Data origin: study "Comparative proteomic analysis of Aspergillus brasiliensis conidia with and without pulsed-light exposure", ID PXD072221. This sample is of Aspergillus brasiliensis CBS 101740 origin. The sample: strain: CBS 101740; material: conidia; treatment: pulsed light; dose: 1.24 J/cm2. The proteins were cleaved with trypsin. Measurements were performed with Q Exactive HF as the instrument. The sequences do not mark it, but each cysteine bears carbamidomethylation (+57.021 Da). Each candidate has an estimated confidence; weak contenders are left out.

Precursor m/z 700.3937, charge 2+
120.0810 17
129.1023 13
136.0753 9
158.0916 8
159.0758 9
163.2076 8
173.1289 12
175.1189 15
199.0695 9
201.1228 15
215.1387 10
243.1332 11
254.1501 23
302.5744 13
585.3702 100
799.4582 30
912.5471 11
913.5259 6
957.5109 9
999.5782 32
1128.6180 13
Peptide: ASLESLVDPLISR
Match probability: 0.99
Molecular formula: C61H106N16O21
Bond coverage: 7 of 12
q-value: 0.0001
Protein's organism: Aspergillus brasiliensis
Neutral mass: 1398.773 Da
Stretches of unproven order: A1-S2, V7-D8, P9-S12
Labelled peaks:
- y1-NH3+, 158.09
- b2+, 159.08
- int SL-CO, 173.13
- y1+, 175.12
- int SL, 201.12
- int LE-CO, 215.14
- int LE, 243.13
- b3-H2O+, 254.15
- y5+, 585.37
- y7+, 799.46
- y8+, 912.55
- y9+, 999.58
- y10+, 1128.62